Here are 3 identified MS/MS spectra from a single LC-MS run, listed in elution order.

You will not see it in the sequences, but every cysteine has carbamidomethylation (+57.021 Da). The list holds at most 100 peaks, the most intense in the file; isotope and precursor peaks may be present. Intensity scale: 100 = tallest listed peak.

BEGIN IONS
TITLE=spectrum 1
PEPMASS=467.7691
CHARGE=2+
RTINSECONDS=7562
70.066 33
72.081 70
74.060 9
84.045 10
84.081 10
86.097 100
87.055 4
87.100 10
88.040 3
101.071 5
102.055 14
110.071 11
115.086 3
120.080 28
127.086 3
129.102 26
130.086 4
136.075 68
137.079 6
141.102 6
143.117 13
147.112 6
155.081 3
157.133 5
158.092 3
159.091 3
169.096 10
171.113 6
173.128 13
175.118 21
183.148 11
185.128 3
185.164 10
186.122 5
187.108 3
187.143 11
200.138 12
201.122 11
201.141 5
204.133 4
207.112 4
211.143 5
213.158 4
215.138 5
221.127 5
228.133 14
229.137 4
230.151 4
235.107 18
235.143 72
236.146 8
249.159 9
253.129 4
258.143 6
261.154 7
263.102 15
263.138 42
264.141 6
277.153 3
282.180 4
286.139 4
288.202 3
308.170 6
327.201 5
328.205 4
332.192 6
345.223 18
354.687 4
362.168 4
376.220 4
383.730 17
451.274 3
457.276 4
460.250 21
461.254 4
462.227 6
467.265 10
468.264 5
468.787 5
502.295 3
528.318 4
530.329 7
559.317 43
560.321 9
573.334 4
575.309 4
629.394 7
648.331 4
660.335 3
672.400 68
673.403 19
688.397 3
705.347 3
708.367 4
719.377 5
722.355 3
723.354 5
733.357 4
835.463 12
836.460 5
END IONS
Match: VYIVDVAR
Confidence: 99%
Alternatives: none found
Modified residues: none | Mass error: -5.0 ppm | Matched intensity: 57% | Measured neutral mass: 933.524 Da
Fragment ions:
175.118  y1 +R
345.223  y3 +VA
460.250  y4 +D
559.317  y5 +V
672.400  y6 +I
835.463  y7 +Y
263.138  b2 +VY
376.220  b3 +I
158.092  y1-NH3
457.276  b4-H2O
235.143  a2
143.117  internal VA-CO
171.113  internal VA
185.164  internal IV-CO
213.158  internal IV
249.159  internal YI-CO
277.153  internal YI
286.139  internal DVA
72.081  Imm-V
86.097  Imm-L/I
88.040  Imm-D
136.075  Imm-Y
87.100  Imm-L/I 13C
137.079  Imm-Y 13C
236.146  a2 13C
264.141  b2 13C
461.254  y4 13C
560.321  y5 13C
673.403  y6 13C
836.460  y7 13C

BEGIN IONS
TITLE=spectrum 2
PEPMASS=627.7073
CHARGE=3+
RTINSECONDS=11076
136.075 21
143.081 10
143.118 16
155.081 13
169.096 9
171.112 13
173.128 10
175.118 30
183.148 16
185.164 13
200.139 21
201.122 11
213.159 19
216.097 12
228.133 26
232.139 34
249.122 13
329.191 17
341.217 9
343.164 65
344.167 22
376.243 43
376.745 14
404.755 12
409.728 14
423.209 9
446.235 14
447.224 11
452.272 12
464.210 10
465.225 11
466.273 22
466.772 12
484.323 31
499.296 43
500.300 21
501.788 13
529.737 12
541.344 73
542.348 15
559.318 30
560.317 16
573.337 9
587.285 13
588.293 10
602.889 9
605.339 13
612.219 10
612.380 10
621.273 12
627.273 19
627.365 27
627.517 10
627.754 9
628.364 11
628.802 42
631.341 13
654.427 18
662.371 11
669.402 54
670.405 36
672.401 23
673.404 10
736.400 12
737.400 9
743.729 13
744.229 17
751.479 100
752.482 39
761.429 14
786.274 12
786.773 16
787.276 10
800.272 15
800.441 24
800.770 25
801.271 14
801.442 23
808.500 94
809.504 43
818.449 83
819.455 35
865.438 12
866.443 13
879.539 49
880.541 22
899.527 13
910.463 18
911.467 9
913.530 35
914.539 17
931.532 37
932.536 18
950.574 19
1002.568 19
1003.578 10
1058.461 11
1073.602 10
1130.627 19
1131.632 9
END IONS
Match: ASHPVIGVGLAAGPLGPVIR
Confidence: 99%
Alternatives: none found
Modified residues: none | Mass error: +0.2 ppm | Matched intensity: 52% | Measured neutral mass: 1880.100 Da
Fragment ions:
175.118  y1 +R
484.323  y4 +PVI
541.344  y5 +G
654.427  y6 +L
751.479  y7 +P
376.243  y7^2
808.500  y8 +G
404.755  y8^2
879.539  y9 +A
950.574  y10 +A
605.339  b6
761.429  b8 +GV
818.449  b9 +G
409.728  b9^2
931.532  b10 +L
466.273  b10^2
1002.568  b11 +A
501.788  b11^2
1073.602  b12 +A
1130.627  b13 +G
800.441  b9-H2O
913.530  b10-H2O
143.081  internal AA
143.118  internal IG-CO
155.081  internal GP
171.112  internal IG
185.164  internal VI-CO
213.159  internal VI
341.217  internal VGLA
376.745  y7^2 13C
466.772  b10^2 13C
542.348  y5 13C
752.482  y7 13C
801.442  b9-H2O 13C
809.504  y8 13C
819.455  b9 13C
880.541  y9 13C
914.539  b10-H2O 13C
932.536  b10 13C
1003.578  b11 13C
1131.632  b13 13C

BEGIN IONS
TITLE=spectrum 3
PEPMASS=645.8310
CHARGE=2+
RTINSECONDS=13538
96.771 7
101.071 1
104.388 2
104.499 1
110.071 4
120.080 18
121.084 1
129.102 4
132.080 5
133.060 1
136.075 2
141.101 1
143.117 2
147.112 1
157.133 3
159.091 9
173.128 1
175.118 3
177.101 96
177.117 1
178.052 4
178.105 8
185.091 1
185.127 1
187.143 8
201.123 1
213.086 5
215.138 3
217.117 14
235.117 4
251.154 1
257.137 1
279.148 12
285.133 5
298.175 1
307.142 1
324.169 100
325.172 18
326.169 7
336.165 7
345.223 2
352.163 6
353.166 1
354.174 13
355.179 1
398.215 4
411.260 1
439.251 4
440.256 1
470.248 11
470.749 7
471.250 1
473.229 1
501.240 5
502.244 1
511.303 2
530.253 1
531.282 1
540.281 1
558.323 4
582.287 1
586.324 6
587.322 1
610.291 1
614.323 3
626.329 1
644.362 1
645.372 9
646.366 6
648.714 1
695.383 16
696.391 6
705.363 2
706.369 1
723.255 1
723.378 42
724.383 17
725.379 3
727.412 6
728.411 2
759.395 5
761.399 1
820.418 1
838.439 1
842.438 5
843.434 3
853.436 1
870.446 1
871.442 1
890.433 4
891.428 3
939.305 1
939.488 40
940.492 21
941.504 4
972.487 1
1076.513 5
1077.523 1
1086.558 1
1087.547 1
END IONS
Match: TLWMDLADLGR
Confidence: 90%
Alternatives: none found
Modified residues: none | Mass error: +2.8 ppm | Matched intensity: 6% | Measured neutral mass: 1289.647 Da
Fragment ions:
175.118  y1 +R
345.223  y3 +LG
531.282  y5 +AD
759.395  y7 +DL
890.433  y8 +M
1076.513  y9 +W
215.138  b2 +TL
187.143  a2
159.091  Imm-W
1077.523  y9 13C

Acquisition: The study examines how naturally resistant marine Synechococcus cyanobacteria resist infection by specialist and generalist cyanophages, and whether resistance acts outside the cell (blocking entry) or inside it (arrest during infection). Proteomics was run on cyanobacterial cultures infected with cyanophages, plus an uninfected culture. Sample conditions: organism: Synechococcus; treatment: cyanophage infection. Peptides were produced with trypsin as the protease. Instrument: Q Exactive (fragmentation by HCD).